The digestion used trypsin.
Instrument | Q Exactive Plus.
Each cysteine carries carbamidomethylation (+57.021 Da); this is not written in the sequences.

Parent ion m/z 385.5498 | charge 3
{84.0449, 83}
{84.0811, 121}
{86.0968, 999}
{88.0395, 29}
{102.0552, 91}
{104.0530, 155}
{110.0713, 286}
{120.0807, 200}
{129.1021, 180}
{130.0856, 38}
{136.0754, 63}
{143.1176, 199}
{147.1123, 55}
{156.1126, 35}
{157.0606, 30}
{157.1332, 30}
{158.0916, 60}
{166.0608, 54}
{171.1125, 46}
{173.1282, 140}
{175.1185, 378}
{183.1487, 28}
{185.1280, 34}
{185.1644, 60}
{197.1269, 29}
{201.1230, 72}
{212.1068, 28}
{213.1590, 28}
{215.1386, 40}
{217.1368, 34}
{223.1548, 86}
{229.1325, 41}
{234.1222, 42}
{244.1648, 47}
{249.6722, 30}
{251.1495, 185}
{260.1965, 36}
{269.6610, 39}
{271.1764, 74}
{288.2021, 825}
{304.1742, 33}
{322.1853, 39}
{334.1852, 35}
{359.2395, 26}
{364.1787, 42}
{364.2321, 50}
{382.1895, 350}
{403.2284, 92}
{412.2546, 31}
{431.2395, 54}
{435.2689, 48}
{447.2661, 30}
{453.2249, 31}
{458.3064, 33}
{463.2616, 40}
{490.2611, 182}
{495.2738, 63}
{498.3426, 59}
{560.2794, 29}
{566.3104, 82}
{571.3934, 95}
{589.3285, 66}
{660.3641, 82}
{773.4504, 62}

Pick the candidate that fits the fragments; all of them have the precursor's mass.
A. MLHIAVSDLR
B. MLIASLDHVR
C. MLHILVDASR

Which one? A, MLHIAVSDLR. Matched b and y ions stand at 10 for A, 1 for B and 5 for C.

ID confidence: near certain, 99%
Identified fragments: 86.0968 (immonium L/I), 288.2021 (y(2)), 175.1185 (y(1)), 382.1895 (b(3)), 110.0713 (immonium H), 143.1176 (internal AV-CO), 251.1495 (internal LH), 490.2611 (y(4)), 104.0530 (immonium M), 403.2284 (y(3)), 223.1548 (internal LH-CO), 660.3641 (y(6)), 566.3104 (b(5)), 271.1764 (y(2)-NH3), 589.3285 (y(5)), 495.2738 (b(4)), 773.4504 (y(7)), 158.0916 (y(1)-NH3), 364.2321 (internal LHI), 435.2689 (internal LHIA), 171.1125 (internal AV), 364.1787 (b(3)-H2O), 322.1853 (internal HIA), 217.1368 (a(2)), 185.1280 (internal IA), 304.1742 (y(8)^3), 157.1332 (internal IA-CO), 88.0395 (immonium D)